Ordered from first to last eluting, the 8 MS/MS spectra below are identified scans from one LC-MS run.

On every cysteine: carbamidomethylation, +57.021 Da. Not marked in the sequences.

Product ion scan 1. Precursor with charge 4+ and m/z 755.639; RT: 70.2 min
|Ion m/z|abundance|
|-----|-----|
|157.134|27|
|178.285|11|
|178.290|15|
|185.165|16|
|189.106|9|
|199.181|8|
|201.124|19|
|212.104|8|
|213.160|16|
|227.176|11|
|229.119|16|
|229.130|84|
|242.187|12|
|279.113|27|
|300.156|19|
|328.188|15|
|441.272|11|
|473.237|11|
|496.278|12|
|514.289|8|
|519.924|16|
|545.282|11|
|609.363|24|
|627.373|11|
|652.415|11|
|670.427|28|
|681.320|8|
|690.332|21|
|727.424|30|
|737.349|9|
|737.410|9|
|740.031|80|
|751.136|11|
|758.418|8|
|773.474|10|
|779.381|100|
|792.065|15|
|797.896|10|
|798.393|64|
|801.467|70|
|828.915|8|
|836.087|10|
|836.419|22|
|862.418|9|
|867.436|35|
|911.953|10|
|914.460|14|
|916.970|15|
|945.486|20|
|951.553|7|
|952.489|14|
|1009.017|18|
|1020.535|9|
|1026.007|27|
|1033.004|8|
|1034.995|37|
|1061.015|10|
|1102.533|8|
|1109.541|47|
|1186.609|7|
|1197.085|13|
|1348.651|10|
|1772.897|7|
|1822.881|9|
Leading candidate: DIALTIPNLPADEVPVGKDENDNVEVSR
How sure: fairly high
Cleavages seen: 8 of 27
Assigned peaks:
| m/z | ion |
|---|---|
| 681.32 | y(12)^2+ |
| 779.38 | y(14)^2+ |
| 519.92 | y(14)^3+ |
| 828.92 | y(15)^2+ |
| 1035.00 | y(19)^2+ |
| 690.33 | y(19)^3+ |
| 1197.09 | y(22)^2+ |
| 798.39 | y(22)^3+ |
| 836.09 | y(23)^3+ |
| 229.12 | b(2) |
| 300.16 | b(3) |
| 514.29 | b(5) |
| 627.37 | b(6) |
| 951.55 | b(9) |
| 473.24 | y(4)-NH3 |
| 496.28 | b(5)-H2O |
| 609.36 | b(6)-H2O |
| 201.12 | a(2) |
| 751.14 | parent-H2O^4+ |
| 328.19 | int(VEV) |
| 836.42 | y(23)^3+ isotope |

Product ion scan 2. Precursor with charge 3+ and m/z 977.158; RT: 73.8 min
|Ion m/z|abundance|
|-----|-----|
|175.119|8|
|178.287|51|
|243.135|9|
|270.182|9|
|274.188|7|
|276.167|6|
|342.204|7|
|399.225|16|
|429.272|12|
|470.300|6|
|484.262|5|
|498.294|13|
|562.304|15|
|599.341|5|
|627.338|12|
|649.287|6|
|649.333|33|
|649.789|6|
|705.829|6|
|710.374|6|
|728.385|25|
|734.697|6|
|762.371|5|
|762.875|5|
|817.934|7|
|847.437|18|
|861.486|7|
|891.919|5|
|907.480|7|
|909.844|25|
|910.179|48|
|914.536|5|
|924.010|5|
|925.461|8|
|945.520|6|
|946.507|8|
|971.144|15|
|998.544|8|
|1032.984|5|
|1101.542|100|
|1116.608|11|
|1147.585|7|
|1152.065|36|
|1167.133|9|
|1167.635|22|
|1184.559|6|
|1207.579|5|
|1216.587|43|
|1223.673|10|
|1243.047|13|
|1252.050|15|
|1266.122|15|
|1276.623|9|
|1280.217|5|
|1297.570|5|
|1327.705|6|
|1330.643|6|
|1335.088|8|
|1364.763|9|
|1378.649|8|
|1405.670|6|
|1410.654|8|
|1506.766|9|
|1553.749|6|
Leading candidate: GVLEVETPCMSQATVTDIHLVPFETR
How sure: fairly high
Cleavages seen: 12 of 25
Assigned peaks:
| m/z | ion |
|---|---|
| 175.12 | y(1) |
| 276.17 | y(2) |
| 649.33 | y(5) |
| 861.49 | y(7) |
| 998.54 | y(8) |
| 1327.71 | y(11) |
| 907.48 | y(16)^2+ |
| 1101.54 | y(19)^2+ |
| 1152.07 | y(20)^2+ |
| 1216.59 | y(21)^2+ |
| 1266.12 | y(22)^2+ |
| 1330.64 | y(23)^2+ |
| 270.18 | b(3) |
| 399.23 | b(4) |
| 498.29 | b(5) |
| 627.34 | b(6) |
| 728.39 | b(7) |
| 1207.58 | y(21)-H2O^2+ |
| 710.37 | b(7)-H2O |
| 470.30 | a(5) |
| 599.34 | a(6) |
| 971.14 | parent-H2O^3+ |
| 243.14 | int(LE) |
| 342.20 | int(VLE) |

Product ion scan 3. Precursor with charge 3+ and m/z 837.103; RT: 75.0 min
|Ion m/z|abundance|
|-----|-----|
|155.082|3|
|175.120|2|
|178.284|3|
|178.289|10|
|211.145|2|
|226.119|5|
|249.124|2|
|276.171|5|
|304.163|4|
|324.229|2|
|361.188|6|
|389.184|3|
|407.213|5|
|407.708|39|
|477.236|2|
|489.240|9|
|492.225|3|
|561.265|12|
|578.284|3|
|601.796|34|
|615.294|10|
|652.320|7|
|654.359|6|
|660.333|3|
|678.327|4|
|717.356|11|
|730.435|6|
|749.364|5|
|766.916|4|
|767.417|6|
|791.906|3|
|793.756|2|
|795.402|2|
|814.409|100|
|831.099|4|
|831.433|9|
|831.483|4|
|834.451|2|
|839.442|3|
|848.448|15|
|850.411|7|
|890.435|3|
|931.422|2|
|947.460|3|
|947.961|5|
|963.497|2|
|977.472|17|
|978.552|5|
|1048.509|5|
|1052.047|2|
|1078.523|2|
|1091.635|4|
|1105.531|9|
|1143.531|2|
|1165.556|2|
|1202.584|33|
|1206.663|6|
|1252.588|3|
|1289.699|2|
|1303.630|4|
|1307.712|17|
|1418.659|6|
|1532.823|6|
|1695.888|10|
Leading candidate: FKMPIITFIDTPGAYPGVGAEER
How sure: high
Cleavages seen: 17 of 22
Assigned peaks:
| m/z | ion |
|---|---|
| 175.12 | y(1) |
| 304.16 | y(2) |
| 561.27 | y(5) |
| 660.33 | y(6) |
| 717.36 | y(7) |
| 814.41 | y(8) |
| 407.71 | y(8)^2+ |
| 977.47 | y(9) |
| 489.24 | y(9)^2+ |
| 1048.51 | y(10) |
| 1105.53 | y(11) |
| 1202.58 | y(12) |
| 601.80 | y(12)^2+ |
| 1303.63 | y(13) |
| 652.32 | y(13)^2+ |
| 1418.66 | y(14) |
| 890.44 | y(17)^2+ |
| 1052.05 | y(20)^2+ |
| 276.17 | b(2) |
| 407.21 | b(3) |
| 730.44 | b(6) |
| 831.48 | b(7) |
| 978.55 | b(8) |
| 1091.64 | b(9) |
| 1206.66 | b(10) |
| 1307.71 | b(11) |
| 654.36 | b(11)^2+ |
| 1532.82 | b(14) |
| 766.92 | b(14)^2+ |
| 1695.89 | b(15) |
| 848.45 | b(15)^2+ |
| 1289.70 | b(11)-H2O |
| 839.44 | b(15)-H2O^2+ |
| 831.10 | parent-H2O^3+ |
| 831.43 | parent-NH3^3+ |
| 155.08 | int(PG) |
| 211.15 | int(PI) |
| 226.12 | int(PGA) |
| 249.12 | int(TF) |
| 324.23 | int(PII) |
| 389.18 | int(PGAY) |
| 477.24 | int(TFID) |
| 767.42 | b(14)^2+ isotope |

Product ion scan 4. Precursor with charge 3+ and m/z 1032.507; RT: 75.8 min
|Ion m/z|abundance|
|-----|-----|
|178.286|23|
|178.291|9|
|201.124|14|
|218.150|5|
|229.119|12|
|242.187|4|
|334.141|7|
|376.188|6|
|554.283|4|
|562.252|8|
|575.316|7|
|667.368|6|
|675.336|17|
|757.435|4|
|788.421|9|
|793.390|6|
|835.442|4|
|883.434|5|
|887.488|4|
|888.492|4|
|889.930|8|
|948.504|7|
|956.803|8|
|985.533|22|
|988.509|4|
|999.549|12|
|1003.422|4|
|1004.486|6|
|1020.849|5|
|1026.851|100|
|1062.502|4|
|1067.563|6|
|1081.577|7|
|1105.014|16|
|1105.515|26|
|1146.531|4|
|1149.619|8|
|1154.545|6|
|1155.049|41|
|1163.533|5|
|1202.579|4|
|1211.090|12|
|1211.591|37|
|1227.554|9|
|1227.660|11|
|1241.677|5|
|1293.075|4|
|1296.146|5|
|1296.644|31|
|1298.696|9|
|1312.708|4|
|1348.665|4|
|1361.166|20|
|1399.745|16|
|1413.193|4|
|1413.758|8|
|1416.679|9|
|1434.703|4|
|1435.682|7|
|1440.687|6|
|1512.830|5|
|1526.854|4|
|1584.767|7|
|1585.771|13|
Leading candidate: DLFEGLLVSDLDGHPAPGVAESWDNKDAK
How sure: fairly high
Cleavages seen: 13 of 28
Assigned peaks:
| m/z | ion |
|---|---|
| 218.15 | y(2) |
| 575.32 | y(5) |
| 1163.53 | y(10) |
| 1416.68 | y(13) |
| 1584.77 | y(15) |
| 889.93 | y(17)^2+ |
| 1105.01 | y(21)^2+ |
| 1154.55 | y(22)^2+ |
| 1211.09 | y(23)^2+ |
| 1296.15 | y(25)^2+ |
| 229.12 | b(2) |
| 376.19 | b(3) |
| 562.25 | b(5) |
| 675.34 | b(6) |
| 788.42 | b(7) |
| 887.49 | b(8) |
| 1202.58 | y(23)-NH3^2+ |
| 201.12 | a(2) |
| 334.14 | int(FEG) |
| 888.49 | b(8) isotope |
| 1105.52 | y(21)^2+ isotope |
| 1585.77 | y(15) isotope |

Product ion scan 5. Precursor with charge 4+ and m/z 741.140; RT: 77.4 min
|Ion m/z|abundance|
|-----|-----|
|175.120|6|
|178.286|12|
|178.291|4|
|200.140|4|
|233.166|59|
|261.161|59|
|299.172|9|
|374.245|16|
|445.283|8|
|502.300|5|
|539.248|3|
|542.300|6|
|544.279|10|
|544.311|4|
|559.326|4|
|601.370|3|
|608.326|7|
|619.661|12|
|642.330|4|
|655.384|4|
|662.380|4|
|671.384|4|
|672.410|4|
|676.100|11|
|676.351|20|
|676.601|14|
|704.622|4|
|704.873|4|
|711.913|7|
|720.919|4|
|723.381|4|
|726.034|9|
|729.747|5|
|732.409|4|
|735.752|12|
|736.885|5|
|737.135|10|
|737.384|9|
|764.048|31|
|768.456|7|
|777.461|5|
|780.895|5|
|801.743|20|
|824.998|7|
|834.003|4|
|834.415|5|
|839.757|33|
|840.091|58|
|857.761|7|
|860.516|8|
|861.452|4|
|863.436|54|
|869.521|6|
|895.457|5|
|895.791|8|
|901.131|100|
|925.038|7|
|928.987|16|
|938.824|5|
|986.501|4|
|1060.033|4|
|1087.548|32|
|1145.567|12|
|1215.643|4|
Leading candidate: FLLANLNGFDPAKDMVKPEEMVVLDR
How sure: high
Cleavages seen: 19 of 25
Assigned peaks:
| m/z | ion |
|---|---|
| 175.12 | y(1) |
| 502.30 | y(4) |
| 601.37 | y(5) |
| 732.41 | y(6) |
| 861.45 | y(7) |
| 1087.55 | y(9) |
| 544.28 | y(9)^2+ |
| 1215.64 | y(10) |
| 608.33 | y(10)^2+ |
| 723.38 | y(12)^2+ |
| 780.90 | y(13)^2+ |
| 928.99 | y(16)^2+ |
| 619.66 | y(16)^3+ |
| 986.50 | y(17)^2+ |
| 1060.03 | y(18)^2+ |
| 726.03 | y(19)^3+ |
| 1145.57 | y(20)^2+ |
| 764.05 | y(20)^3+ |
| 801.74 | y(21)^3+ |
| 839.76 | y(22)^3+ |
| 863.44 | y(23)^3+ |
| 901.13 | y(24)^3+ |
| 676.10 | y(24)^4+ |
| 938.82 | y(25)^3+ |
| 261.16 | b(2) |
| 374.25 | b(3) |
| 445.28 | b(4) |
| 559.33 | b(5) |
| 672.41 | b(6) |
| 542.30 | b(5)-NH3 |
| 655.38 | b(6)-NH3 |
| 233.17 | a(2) |
| 736.89 | parent-NH3^4+ |
| 200.14 | int(AK) |
| 299.17 | int(LAN) |
| 642.33 | int(PAKDMV) |
| 676.35 | y(24)^4+ isotope |
| 676.60 | y(24)^4+ 2nd isotope |
| 737.14 | parent-NH3^4+ isotope |
| 737.38 | parent-NH3^4+ 2nd isotope |
| 840.09 | y(22)^3+ isotope |

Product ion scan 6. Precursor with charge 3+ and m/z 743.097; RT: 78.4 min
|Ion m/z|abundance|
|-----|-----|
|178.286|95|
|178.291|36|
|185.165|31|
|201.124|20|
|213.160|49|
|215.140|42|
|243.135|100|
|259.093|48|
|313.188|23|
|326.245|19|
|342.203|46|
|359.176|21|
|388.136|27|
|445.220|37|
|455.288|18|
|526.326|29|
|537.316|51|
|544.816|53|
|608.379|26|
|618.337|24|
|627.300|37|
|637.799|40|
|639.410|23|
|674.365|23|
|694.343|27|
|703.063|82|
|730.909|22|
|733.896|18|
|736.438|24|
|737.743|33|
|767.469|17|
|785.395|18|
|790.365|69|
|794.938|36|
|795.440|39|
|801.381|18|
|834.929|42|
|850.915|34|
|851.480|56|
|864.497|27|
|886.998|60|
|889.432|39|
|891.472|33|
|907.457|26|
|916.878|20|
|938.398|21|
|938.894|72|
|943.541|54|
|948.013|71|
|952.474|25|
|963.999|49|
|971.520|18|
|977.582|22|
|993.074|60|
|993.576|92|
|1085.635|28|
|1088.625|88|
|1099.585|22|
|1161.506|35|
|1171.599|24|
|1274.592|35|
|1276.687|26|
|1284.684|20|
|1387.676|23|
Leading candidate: LEVLAIQLAGMPGLNGIPHVGK
How sure: fairly high
Cleavages seen: 10 of 21
Assigned peaks:
| m/z | ion |
|---|---|
| 537.32 | y(5) |
| 1088.63 | y(11) |
| 544.82 | y(11)^2+ |
| 1276.69 | y(13) |
| 674.37 | y(14)^2+ |
| 730.91 | y(15)^2+ |
| 794.94 | y(16)^2+ |
| 851.48 | y(17)^2+ |
| 887.00 | y(18)^2+ |
| 943.54 | y(19)^2+ |
| 993.07 | y(20)^2+ |
| 243.14 | b(2) |
| 342.20 | b(3) |
| 455.29 | b(4) |
| 526.33 | b(5) |
| 639.41 | b(6) |
| 767.47 | b(7) |
| 215.14 | a(2) |
| 313.19 | int(AIQ) |
| 795.44 | y(16)^2+ isotope |
| 993.58 | y(20)^2+ isotope |

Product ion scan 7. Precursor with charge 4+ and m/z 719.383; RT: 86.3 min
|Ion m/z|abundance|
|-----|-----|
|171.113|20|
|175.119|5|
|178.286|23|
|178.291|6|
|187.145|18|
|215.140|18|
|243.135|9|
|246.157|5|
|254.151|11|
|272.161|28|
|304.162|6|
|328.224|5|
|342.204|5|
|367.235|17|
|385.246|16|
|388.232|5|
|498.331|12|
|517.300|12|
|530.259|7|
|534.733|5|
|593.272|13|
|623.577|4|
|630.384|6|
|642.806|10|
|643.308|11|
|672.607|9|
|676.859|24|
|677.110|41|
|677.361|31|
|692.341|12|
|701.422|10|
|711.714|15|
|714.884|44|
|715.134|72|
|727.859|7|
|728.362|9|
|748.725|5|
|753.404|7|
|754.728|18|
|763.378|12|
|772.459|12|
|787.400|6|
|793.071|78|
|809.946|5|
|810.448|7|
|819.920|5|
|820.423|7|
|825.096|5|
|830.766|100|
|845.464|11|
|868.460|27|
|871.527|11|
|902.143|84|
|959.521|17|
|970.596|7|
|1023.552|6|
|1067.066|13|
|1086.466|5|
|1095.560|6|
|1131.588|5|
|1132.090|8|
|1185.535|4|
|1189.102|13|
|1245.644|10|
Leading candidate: AVTLLDESQLDALLDKLSGYAKPEER
How sure: high
Cleavages seen: 14 of 25
Assigned peaks:
| m/z | ion |
|---|---|
| 175.12 | y(1) |
| 304.16 | y(2) |
| 530.26 | y(4) |
| 753.40 | y(13)^2+ |
| 809.95 | y(14)^2+ |
| 845.46 | y(15)^2+ |
| 959.52 | y(17)^2+ |
| 1023.55 | y(18)^2+ |
| 1067.07 | y(19)^2+ |
| 711.71 | y(19)^3+ |
| 1131.59 | y(20)^2+ |
| 754.73 | y(20)^3+ |
| 1189.10 | y(21)^2+ |
| 793.07 | y(21)^3+ |
| 1245.64 | y(22)^2+ |
| 830.77 | y(22)^3+ |
| 868.46 | y(23)^3+ |
| 902.14 | y(24)^3+ |
| 676.86 | y(24)^4+ |
| 171.11 | b(2) |
| 272.16 | b(3) |
| 385.25 | b(4) |
| 498.33 | b(5) |
| 254.15 | b(3)-H2O |
| 367.24 | b(4)-H2O |
| 714.88 | parent-H2O^4+ |
| 715.13 | parent-NH3^4+ |
| 187.15 | int(TL-CO) |
| 215.14 | int(TL) |
| 328.22 | int(TLL) |
| 342.20 | int(LLD) |
| 677.11 | y(24)^4+ isotope |
| 677.36 | y(24)^4+ 2nd isotope |
| 810.45 | y(14)^2+ isotope |
| 1132.09 | y(20)^2+ isotope |

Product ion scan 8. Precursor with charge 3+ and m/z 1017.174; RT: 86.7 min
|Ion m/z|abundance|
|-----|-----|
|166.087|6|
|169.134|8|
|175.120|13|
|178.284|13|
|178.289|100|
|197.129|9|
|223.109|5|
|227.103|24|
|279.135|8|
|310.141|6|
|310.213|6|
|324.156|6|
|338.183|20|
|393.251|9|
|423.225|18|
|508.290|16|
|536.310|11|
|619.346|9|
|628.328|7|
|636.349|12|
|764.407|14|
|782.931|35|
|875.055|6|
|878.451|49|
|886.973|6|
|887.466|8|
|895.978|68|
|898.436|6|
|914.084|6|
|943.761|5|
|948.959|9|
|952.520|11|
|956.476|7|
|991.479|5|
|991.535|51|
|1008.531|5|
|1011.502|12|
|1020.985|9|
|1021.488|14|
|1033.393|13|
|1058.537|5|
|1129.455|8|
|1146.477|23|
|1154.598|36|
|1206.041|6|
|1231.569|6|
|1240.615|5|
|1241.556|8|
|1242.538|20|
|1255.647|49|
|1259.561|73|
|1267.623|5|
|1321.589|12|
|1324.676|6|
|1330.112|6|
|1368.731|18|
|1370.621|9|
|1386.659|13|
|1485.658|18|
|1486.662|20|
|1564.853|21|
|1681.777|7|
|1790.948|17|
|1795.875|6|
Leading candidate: LQNGESCEDLLPEPVLTYINQQGLYR
How sure: high
Cleavages seen: 14 of 25
Assigned peaks:
| m/z | ion |
|---|---|
| 175.12 | y(1) |
| 338.18 | y(2) |
| 508.29 | y(4) |
| 636.35 | y(5) |
| 764.41 | y(6) |
| 878.45 | y(7) |
| 991.54 | y(8) |
| 1154.60 | y(9) |
| 1255.65 | y(10) |
| 628.33 | y(10)^2+ |
| 1368.73 | y(11) |
| 1564.85 | y(13) |
| 782.93 | y(13)^2+ |
| 1790.95 | y(15) |
| 895.98 | y(15)^2+ |
| 952.52 | y(16)^2+ |
| 1033.39 | b(9) |
| 1146.48 | b(10) |
| 1259.56 | b(11) |
| 1485.66 | b(13) |
| 1681.78 | b(15) |
| 886.97 | y(15)-H2O^2+ |
| 887.47 | y(15)-NH3^2+ |
| 1129.46 | b(10)-NH3 |
| 1241.56 | b(11)-H2O |
| 1242.54 | b(11)-NH3 |
| 1231.57 | a(11) |
| 1011.50 | parent-NH3^3+ |
| 169.13 | int(PV-CO) |
| 197.13 | int(PV) |
| 227.10 | int(PE) |
| 310.21 | int(PVL) |
| 324.16 | int(PEP) |
| 423.23 | int(PEPV) |
| 536.31 | int(PEPVL) |
| 1486.66 | b(13) isotope |

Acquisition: Species: Escherichia coli. Recorded for this sample: fraction: peptide SEC fraction 7. Cleavage enzyme: trypsin. Instrument used: Orbitrap Fusion Lumos. Fragmentation used: HCD.